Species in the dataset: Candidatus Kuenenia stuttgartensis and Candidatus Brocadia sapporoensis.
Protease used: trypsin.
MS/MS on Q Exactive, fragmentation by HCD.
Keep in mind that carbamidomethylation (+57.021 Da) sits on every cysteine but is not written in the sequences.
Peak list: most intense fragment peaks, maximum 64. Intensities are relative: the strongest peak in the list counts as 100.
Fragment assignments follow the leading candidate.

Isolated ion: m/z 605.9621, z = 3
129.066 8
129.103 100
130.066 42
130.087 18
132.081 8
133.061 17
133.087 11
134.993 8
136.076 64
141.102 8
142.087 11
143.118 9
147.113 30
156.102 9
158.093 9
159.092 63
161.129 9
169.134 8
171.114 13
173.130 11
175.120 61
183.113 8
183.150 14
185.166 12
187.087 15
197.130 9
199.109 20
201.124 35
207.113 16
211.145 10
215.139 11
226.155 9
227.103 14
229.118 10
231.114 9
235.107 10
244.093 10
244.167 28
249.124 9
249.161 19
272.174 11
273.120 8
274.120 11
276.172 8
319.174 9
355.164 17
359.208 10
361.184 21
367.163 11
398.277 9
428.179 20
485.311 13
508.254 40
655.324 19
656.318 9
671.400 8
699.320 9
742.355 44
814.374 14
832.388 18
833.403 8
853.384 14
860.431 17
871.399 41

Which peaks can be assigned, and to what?
175.120,y1
361.184,y3
508.254,y4
655.324,y5
742.355,y6
871.399,y7
832.388,b7
158.093,y1-NH3
273.120,y2-NH3
853.384,y7-H2O
814.374,b7-H2O
249.124,a2
428.179,int. PSNE

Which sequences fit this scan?
EFKPSNEIESFFADR (99%)

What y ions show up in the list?
y1, y3, y4, y5, y6 and y7.

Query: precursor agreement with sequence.
The calculated m/z comes out at 605.9565, for an error of +9.3 ppm.

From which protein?
Uncharacterized protein (KSMBR1_3706, A0A2C9CJT6, Kuenenia stuttgartiensis), residues 86 to 100; the same sequence is also encoded elsewhere (other genes: 1).